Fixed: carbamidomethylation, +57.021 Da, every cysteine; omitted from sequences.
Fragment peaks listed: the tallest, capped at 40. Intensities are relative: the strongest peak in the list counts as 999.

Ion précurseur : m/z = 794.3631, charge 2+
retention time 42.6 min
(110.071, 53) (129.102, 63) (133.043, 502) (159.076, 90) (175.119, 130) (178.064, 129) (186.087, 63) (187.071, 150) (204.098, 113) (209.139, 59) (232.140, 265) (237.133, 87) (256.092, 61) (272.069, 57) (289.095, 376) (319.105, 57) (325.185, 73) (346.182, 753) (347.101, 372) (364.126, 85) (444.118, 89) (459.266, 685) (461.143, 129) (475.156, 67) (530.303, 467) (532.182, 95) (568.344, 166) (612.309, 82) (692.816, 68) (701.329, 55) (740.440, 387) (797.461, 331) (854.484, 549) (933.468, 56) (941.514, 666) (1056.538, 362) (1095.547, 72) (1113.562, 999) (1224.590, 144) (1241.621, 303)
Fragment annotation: [(175.119, "y1"), (232.140, "y2"), (346.182, "y3"), (459.266, "y4"), (530.303, "y5"), (740.440, "y7"), (797.461, "y8"), (854.484, "y9"), (941.514, "y10"), (1056.538, "y11"), (1113.562, "y12"), (1241.621, "y13"), (701.329, "y14++"), (187.071, "b2"), (347.101, "b3"), (475.156, "b4"), (532.182, "b5"), (1095.547, "y12-H2O"), (1224.590, "y13-NH3"), (612.309, "y13-H2O++"), (692.816, "y14-NH3++"), (159.076, "a2"), (319.105, "a3"), (186.087, "internal-QG"), (289.095, "internal-CQ"), (325.185, "internal-GGPL"), (461.143, "internal-CQGD"), (133.043, "immonium C(cam)")]
Proposed peptides:
- DACQGDSGGPLAINGR, 95%
Mods: only the fixed ones; Calculated monoisotopic mass: 1586.7107 Da; Precursor mass error: +0.6 ppm; Observed mass: 1586.712 Da; Order not fixed by the main ion series: D1-A2, P10-L11

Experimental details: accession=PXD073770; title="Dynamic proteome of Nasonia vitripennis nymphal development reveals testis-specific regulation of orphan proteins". Sample from Nasonia vitripennis. Proteins were cut into peptides with trypsin. Measurements were performed with Q Exactive HF as the instrument.